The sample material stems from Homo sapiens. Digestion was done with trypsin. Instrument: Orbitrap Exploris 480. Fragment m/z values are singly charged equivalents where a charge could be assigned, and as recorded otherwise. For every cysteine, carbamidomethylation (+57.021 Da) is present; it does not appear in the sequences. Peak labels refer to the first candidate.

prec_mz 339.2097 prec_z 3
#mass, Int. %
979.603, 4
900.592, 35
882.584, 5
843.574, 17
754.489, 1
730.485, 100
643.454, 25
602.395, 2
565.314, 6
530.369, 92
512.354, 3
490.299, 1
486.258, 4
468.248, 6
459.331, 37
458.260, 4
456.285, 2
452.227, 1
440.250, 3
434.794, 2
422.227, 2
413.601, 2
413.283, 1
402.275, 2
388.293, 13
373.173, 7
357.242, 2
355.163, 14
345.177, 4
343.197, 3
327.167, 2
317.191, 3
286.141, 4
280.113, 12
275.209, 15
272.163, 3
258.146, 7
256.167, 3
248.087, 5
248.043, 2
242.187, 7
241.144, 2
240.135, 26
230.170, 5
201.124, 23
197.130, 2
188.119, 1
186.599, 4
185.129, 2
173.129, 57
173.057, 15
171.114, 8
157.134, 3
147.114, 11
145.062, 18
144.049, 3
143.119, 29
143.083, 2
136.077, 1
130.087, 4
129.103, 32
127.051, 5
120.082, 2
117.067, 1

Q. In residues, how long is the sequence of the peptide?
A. Residue count: 10.

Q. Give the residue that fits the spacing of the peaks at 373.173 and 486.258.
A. The residue matching the gap of 113.085 is leucine or isoleucine (L/I), residue mass 113.084.

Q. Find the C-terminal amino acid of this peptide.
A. The residue is lysine (K).

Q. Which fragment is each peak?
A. 147.114 = y1 +K, 275.209 = y2 +K, 388.293 = y3 +L, 459.331 = y4 +A, 230.170 = y4++, 530.369 = y5 +A, 643.454 = y6 +L, 730.485 = y7 +S, 843.574 = y8 +L, 900.592 = y9 +G, 173.057 = b2 +N(deam)G, 286.141 = b3 +L, 373.173 = b4 +S, 486.258 = b5 +L, 129.103 = y1-H2O, 130.087 = y1-NH3, 413.283 = y8-H2O++, 882.584 = y9-H2O, 355.163 = b4-H2O, 468.248 = b5-H2O, 145.062 = a2, 258.146 = a3, 345.177 = a4, 458.260 = a5, 143.083 = internal AA, 143.119 = internal GL-CO, 157.134 = internal LA-CO, 171.114 = internal GL, 173.129 = internal LS-CO, 185.129 = internal LA, 201.124 = internal LS, 242.187 = internal LK, 256.167 = internal LAA, 272.163 = internal SLA, 343.197 = internal SLAA

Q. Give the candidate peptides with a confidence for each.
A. N(deam)GLSLAALKK (firm)

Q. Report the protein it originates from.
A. Histone H1.5 (H1-5, P16401), residues 58 to 67.

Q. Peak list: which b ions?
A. b2, b3, b4 and b5.